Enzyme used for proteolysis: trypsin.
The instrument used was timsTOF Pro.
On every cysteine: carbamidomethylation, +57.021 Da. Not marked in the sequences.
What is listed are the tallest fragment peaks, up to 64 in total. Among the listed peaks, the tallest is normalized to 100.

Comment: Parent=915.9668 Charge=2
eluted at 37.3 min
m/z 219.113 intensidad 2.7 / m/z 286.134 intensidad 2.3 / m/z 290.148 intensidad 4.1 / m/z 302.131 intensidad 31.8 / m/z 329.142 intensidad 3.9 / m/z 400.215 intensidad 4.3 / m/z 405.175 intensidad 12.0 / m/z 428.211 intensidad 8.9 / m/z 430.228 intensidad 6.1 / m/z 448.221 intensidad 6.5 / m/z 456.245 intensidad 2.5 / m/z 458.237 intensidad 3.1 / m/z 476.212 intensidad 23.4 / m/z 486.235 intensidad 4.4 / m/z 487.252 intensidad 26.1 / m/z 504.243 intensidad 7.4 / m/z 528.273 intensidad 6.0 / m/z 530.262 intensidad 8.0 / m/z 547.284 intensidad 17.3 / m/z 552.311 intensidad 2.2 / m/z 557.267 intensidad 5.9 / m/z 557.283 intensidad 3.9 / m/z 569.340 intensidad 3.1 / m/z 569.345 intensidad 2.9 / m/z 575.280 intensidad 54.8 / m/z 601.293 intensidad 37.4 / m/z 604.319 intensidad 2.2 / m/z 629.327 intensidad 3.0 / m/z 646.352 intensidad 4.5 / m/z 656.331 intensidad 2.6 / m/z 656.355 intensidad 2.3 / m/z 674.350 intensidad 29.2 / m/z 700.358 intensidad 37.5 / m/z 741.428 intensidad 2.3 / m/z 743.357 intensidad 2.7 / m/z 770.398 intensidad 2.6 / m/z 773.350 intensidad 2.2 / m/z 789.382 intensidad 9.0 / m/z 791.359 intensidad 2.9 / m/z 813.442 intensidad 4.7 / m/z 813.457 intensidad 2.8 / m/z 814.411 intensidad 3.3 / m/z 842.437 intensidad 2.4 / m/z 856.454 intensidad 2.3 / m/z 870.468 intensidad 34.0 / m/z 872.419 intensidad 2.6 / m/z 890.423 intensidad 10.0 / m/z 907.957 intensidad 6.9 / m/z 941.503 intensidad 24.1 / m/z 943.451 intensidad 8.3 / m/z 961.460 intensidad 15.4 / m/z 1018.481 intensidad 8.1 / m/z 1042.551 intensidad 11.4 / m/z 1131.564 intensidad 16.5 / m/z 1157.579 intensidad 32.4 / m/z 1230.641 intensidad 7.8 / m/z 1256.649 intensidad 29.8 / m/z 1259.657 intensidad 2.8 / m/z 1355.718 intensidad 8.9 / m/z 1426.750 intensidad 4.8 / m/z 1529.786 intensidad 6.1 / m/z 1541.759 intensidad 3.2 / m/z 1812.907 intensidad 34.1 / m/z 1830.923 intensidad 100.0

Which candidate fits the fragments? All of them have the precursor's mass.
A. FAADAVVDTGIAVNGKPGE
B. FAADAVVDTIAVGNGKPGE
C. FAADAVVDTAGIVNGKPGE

FAADAVVDTAGIVNGKPGE, candidate C. Totals of matched b and y ions: 24 for A, 22 for B and 28 for C.

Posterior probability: 99%
Interpreted peaks: 302.131 is y3; 430.228 is y4; 487.252 is y5; 601.293 is y6; 700.358 is y7; 813.442 is y8; 870.468 is y9; 941.503 is y10; 1042.551 is y11; 1157.579 is y12; 1256.649 is y13; 1355.718 is y14; 1426.750 is y15; 1541.759 is y16; 219.113 is b2; 290.148 is b3; 405.175 is b4; 476.212 is b5; 575.280 is b6; 674.350 is b7; 789.382 is b8; 890.423 is b9; 961.460 is b10; 1018.481 is b11; 1131.564 is b12; 1230.641 is b13; 1529.786 is b16; 842.437 is b18^2; 557.267 is b6-18; 656.331 is b7-18; 872.419 is b9-18; 943.451 is b10-18; 448.221 is a5; 547.284 is a6; 646.352 is a7; 1830.923 is parent; 329.142 is internal AADA